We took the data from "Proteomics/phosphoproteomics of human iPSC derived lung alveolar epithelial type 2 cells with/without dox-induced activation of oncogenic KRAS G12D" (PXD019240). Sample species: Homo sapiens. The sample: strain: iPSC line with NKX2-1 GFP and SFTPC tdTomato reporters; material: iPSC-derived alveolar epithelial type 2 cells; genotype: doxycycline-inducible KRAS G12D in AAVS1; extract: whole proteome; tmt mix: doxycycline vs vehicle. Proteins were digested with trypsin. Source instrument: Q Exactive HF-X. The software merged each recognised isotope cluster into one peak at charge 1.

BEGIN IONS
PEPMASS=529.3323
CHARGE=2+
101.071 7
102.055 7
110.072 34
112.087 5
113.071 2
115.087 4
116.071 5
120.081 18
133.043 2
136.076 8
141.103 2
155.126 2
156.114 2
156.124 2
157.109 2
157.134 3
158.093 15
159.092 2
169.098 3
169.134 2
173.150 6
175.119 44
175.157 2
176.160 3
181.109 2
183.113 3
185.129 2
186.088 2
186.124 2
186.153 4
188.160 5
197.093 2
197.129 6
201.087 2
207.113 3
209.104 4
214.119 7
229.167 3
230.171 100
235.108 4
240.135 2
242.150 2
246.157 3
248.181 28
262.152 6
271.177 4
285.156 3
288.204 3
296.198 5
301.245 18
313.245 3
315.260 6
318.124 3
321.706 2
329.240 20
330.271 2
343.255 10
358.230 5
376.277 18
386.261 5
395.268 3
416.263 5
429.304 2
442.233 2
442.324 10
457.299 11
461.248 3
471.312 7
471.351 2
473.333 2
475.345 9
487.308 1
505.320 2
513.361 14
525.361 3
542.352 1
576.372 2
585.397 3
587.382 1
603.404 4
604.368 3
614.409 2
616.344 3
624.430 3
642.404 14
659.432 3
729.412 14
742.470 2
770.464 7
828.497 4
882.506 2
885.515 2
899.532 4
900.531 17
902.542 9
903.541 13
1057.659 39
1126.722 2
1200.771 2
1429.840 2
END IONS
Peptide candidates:
* (tmt)-VLAEQLR (0.95)
Molecular formula: C44[13C]4H85N12[15N]O13
Calculated mass: 1056.6494 Da
Error: +0.6 ppm
Matched intensity: 45%
Cleavages seen: 6 of 6
Source protein: RecQ-mediated genome instability protein 2 (RMI2, Q96E14)
Protein positions: 25-31
Order not fixed by the main ion series: none
Interpreted peaks: Imm-Q at 101.071; Imm-E at 102.055; Imm-R-NH3 at 112.087; y1-H2O at 157.109; y1-NH3 at 158.093; y1 at 175.119; whole tag at 230.171; y2-NH3 at 271.177; y2 at 288.204; a1 at 301.245; b1 at 329.240; y3 at 416.263; int(LAEQ) at 442.233; b2 at 442.324; b3 at 513.361; a4 at 614.409; y5 at 616.344; b4 at 642.404; a5 at 742.470; b5 at 770.464; p at 1057.659